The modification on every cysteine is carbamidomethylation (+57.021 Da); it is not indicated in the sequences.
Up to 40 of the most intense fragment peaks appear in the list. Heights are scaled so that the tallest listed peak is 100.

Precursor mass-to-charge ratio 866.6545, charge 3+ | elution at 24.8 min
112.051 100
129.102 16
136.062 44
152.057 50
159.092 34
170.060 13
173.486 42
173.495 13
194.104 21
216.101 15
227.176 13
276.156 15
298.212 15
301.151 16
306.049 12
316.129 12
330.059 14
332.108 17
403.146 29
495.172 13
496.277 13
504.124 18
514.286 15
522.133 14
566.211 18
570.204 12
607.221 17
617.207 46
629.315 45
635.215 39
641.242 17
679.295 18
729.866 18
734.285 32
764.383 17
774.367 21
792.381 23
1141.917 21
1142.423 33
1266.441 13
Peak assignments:
m/z 129.102: y1-H2O
m/z 159.092: imm(W)
m/z 276.156: y2
m/z 316.129: b2
m/z 1141.917: y19^2
m/z 1142.423: y19^2+i
m/z 1266.441: y10
Proposed peptide: WEGEDEDEDVKDNWDDDDDEK
How sure: 60%
Alternatives: -
Observed mass: 2596.942 Da

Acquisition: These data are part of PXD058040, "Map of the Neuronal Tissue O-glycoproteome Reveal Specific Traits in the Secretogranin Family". The biological source of the sample is Homo sapiens. The sample: strain: SH-SY5Y; material: conditioned culture medium (secretome); genotype: wild type; medium: serum-free RPMI. Peptides were produced with trypsin as the protease. Instrument: Orbitrap Fusion (fragmentation by HCD).